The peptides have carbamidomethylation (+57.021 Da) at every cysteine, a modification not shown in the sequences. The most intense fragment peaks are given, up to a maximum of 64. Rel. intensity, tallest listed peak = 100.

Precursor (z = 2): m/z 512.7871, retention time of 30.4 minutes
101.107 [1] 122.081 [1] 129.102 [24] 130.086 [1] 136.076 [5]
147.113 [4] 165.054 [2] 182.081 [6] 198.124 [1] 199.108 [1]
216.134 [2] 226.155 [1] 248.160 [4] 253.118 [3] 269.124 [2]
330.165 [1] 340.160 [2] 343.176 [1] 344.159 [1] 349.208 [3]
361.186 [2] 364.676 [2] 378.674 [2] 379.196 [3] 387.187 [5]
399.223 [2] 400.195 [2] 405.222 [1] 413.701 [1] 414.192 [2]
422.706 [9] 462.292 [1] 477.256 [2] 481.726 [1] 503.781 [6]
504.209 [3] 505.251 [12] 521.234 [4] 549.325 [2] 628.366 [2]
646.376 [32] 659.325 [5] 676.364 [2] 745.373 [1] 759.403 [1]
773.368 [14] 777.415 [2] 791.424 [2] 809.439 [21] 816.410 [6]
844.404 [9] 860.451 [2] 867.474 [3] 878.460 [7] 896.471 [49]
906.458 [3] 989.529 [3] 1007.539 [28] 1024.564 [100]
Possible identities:
1. KSYPSLTTK | 99%
PTMs: none
Calculated monoisotopic mass: 1023.5601 Da
Precursor error: -0.4 ppm
Explained intensity: 67%
Bonds covered: 8 of 8
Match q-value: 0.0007
From protein: 116 kDa U5 small nuclear ribonucleoprotein component (EFTUD2, Q15029)
Assignments: 101.107 a1; 129.102 y1-H2O; 130.086 y1-NH3; 136.076 imm(Y); 147.113 y1; 198.124 b2-H2O; 199.108 b2-NH3; 216.134 b2; 248.160 y2; 349.208 y3; 361.186 b3-H2O; 379.196 b3; 399.223 int PSLT; 405.222 y7++; 462.292 y4; 503.781 p-H2O++; 549.325 y5; 628.366 y6-H2O; 646.376 y6; 676.364 b6; 759.403 b7-H2O; 777.415 b7; 791.424 y7-H2O; 809.439 y7; 860.451 b8-H2O; 878.460 b8; 896.471 y8; 1024.564 p

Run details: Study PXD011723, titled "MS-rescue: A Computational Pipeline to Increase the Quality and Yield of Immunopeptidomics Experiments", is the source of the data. Source species: Homo sapiens. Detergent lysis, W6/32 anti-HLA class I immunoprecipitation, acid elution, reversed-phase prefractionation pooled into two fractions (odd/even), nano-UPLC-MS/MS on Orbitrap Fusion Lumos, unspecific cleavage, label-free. No protease digestion was performed before the peptides were measured. Spectra were acquired on Orbitrap Fusion Lumos.